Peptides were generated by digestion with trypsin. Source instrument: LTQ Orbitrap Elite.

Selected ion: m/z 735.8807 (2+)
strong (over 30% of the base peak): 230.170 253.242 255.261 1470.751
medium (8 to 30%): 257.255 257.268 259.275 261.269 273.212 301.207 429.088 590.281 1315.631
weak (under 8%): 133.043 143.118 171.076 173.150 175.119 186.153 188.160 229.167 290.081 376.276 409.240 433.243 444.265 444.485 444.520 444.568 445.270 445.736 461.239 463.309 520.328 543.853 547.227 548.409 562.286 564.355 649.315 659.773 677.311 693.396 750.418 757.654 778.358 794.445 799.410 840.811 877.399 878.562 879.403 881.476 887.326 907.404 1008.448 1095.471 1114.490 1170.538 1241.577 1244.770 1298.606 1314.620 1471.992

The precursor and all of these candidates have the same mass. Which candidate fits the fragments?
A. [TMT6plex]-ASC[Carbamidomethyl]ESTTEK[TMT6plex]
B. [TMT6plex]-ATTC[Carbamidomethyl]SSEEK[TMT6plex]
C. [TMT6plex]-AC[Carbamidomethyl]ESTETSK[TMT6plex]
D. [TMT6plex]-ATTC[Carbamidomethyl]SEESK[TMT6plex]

The answer is [TMT6plex]-AC[Carbamidomethyl]ESTETSK[TMT6plex], option C. Counting the matched b and y ions gives 6 for A, 4 for B, 15 for C and 7 for D.

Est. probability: 99%
Annotation:
376.276 y1
463.309 y2
564.355 y3
693.396 y4
794.445 y5
881.476 y6
1170.538 y8
301.207 b1
461.239 b2
590.281 b3
677.311 b4
778.358 b5
907.404 b6
1008.448 b7
1095.471 b8
273.212 a1
433.243 a2
562.286 a3
649.315 a4
879.403 a6
1470.751 precursor
133.043 imm. C(cam)
230.170 intact tag